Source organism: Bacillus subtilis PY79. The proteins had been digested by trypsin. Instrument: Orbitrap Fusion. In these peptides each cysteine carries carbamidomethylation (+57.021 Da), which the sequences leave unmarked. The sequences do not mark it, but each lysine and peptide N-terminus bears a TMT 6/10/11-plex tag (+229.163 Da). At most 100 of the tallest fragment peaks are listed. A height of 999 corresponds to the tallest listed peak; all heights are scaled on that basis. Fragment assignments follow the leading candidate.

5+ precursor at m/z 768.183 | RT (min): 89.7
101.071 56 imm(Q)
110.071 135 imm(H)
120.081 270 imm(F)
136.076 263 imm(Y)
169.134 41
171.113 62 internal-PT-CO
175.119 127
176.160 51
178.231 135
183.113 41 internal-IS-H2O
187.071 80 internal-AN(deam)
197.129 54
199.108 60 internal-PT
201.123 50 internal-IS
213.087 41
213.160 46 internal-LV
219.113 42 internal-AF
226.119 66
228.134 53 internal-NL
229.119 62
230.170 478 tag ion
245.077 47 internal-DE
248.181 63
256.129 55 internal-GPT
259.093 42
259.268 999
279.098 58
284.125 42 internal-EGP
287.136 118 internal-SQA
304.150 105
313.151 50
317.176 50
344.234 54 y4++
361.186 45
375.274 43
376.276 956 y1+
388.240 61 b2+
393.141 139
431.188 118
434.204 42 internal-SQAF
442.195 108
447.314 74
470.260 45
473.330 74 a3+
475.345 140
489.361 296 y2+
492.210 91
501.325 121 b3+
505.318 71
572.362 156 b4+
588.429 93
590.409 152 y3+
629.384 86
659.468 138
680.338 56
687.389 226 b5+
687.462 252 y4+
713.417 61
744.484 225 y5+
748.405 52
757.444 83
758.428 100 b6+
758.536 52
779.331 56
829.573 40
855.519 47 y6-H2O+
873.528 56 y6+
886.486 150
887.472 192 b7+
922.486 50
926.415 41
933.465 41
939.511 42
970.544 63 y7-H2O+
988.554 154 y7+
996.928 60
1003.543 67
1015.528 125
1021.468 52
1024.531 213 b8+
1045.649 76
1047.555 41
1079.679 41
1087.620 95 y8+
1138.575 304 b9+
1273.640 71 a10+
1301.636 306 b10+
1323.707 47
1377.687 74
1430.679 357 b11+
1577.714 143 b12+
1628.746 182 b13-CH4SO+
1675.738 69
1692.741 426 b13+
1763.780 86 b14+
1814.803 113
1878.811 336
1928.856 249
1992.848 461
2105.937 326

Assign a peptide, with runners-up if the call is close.
* SAIAN(deam)AEHNYEM(ox)DANNLVISQAFVDEGPTLK | very high

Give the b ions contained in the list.
b2, b3, b4, b5, b6, b7, b8, b9, b10, b11, b12, b13 and b14.